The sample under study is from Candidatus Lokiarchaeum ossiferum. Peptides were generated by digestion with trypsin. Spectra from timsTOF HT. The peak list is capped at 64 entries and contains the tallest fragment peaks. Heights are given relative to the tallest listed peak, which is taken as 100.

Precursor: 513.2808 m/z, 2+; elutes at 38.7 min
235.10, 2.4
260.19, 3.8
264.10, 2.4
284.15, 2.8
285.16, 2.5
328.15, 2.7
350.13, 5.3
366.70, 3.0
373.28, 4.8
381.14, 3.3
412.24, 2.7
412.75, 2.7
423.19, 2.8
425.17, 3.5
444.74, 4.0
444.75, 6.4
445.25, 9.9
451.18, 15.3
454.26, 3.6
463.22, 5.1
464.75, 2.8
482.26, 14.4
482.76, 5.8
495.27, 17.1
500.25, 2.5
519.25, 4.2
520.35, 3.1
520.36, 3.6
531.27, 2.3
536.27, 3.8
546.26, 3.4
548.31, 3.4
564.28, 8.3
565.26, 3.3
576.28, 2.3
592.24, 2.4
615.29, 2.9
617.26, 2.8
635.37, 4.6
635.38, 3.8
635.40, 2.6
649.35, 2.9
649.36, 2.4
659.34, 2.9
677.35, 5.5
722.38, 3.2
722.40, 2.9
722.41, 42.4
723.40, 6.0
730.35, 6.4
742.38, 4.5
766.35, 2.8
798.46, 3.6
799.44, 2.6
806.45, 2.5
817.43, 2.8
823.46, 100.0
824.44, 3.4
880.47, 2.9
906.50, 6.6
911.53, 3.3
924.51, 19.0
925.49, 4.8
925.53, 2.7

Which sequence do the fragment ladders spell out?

The uncharged mass of the precursor at m/z 513.2808 (2+) is 1024.547 Da.

Series: y; read from: C-terminus; start: water plus a proton (19.018):
y2 260.19: +241.17 = a gap consistent with K + L/I
y3 373.28: +113.09 = L/I
y4 520.35: +147.07 = F
y5 635.38: +115.03 = D
y6 722.41: +87.03 = S
y7 823.46: +101.05 = T
y8 924.51: +101.05 = T
Between the last y ion and the whole peptide (MH+): 101.04 = T

From these steps alone: TTTSDFL<241.17>. I and L are not distinguished.

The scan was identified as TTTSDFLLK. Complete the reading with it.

241.17 = LK (calculated 241.179)
Calculated mass 1024.544 Da; observed 1024.547 Da.

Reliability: firm
Fragment ions: 260.19 y2, 350.13 internal SDF, 373.28 y3, 412.24 y7(2+), 451.18 internal TSDF, 463.22 internal SDFL, 520.35 y4, 635.38 y5, 722.41 y6, 766.35 b7, 823.46 y7, 906.50 y8-18, 924.51 y8